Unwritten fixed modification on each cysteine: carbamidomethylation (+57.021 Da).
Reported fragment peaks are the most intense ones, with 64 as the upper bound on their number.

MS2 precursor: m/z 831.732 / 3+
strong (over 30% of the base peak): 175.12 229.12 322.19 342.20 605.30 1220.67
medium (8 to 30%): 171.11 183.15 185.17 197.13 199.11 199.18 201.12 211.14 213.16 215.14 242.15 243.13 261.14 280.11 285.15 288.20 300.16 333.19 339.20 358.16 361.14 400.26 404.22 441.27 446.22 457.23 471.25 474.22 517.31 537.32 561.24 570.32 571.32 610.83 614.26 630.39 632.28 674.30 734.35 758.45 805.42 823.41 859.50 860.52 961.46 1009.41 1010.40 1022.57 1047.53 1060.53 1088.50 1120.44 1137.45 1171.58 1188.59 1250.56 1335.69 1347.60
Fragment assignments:
m/z 175.12: y1
m/z 322.19: y2
m/z 605.30: y5
m/z 734.35: y6
m/z 1009.41: y8
m/z 1347.60: y11
m/z 674.30: y11^2
m/z 1047.53: b11
m/z 1120.44: y9-NH3
m/z 242.15: internal-ALG
m/z 339.20: internal-PLQ
m/z 614.26: internal-PLQCD
Likeliest peptide: FAALGM[+15.9949]QIAAGVPLQCDEPADFR
Match confidence: highly likely, 90%
Modifications: oxidation on M6; Bonds covered: 7 of 22; Organism: Ruegeria pomeroyi; Precursor neutral mass: 2492.174 Da
Looks chimeric with: TMDNVAVEVEADPTYTQIIAASR (3+), giving y3 333.19, y4 404.22, y5 517.31, b5 561.24, y6 630.39, y7 758.45, y8 859.50, y9 1022.57, b10 1088.50, y11 1220.67, y12 1335.69

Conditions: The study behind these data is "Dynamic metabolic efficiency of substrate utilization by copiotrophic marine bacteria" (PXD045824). The study's record names Alteromonas macleodii and Ruegeria pomeroyi DSS-3. Sample conditions: strain: DSS-3; material: cells; medium: glucose + acetate. For digestion, trypsin was used. For these measurements the instrument was Orbitrap Fusion.